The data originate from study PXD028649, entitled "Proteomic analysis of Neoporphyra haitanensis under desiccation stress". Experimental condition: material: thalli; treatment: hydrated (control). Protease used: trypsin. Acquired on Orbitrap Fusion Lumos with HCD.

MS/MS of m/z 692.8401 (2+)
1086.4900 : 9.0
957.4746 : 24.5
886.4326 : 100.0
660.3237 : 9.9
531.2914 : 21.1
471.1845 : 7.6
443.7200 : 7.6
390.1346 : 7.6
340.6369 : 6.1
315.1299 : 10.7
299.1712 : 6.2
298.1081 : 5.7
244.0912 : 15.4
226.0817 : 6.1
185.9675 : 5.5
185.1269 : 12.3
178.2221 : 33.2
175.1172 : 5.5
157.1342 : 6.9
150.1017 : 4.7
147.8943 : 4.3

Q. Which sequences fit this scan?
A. ALNEAPEEPSTAR (99%)

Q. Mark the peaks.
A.
y8	886.4326
y9	957.4746
y5	531.2914
internal NE	244.0912
b2	185.1269
internal NEA	315.1299
y6	660.3237
y10	1086.4900
y8²⁺	443.7200
a2	157.1342
b3	299.1712
internal NE-H2O	226.0817
y1	175.1172

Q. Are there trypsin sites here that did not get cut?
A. No.

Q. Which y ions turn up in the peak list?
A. y1, y5, y6, y8, y9 and y10.

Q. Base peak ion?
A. The annotation at m/z 886.4326 is y8, which stands for the last 8 residues (PEEPSTAR), charge 1+.